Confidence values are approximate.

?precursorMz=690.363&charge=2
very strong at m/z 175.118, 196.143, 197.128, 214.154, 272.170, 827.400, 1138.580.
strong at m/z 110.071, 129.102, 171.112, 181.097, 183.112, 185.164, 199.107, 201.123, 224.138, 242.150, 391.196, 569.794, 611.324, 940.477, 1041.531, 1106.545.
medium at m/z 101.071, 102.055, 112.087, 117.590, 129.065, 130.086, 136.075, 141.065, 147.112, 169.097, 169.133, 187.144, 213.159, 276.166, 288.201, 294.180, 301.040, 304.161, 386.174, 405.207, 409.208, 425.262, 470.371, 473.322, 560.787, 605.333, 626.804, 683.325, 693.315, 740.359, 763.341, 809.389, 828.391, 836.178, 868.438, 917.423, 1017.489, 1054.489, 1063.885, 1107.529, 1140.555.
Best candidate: QLPTLSEGEHLR
ID confidence: almost certain
PTMs: none
Molecular formula: C59H98N18O20
Taxon: Nitrospira moscoviensis
Fragment assignments:
- 101.071: a(1)
- 102.055: immonium E
- 110.071: immonium H
- 112.087: immonium R-NH3
- 171.112: internal PT-CO
- 175.118: y(1)
- 181.097: internal PT-H2O
- 183.112: internal LS-H2O
- 199.107: internal PT
- 201.123: internal LS
- 214.154: a(2)
- 224.138: b(2)-H2O
- 242.150: b(2)
- 288.201: y(2)
- 425.262: y(3)
- 560.787: y(10)-H2O^2
- 569.794: y(10)^2
- 611.324: y(5)
- 740.359: y(6)
- 809.389: b(8)-NH3
- 827.400: y(7)
- 940.477: y(8)
- 1041.531: y(9)
- 1138.580: y(10)

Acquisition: The sample material stems from Nitrospira moscoviensis. Conditions of this sample: run type: fraction series; strain: M-1; genome: NZ_CP011801.1; material: cells; medium: NOB mineral salts medium with nitrite; setting: membrane bioreactor, steady state; extract: soluble protein fraction, high pH reversed-phase fractionated; fraction: high pH fraction 3. Enzyme: trypsin. Run on Q Exactive.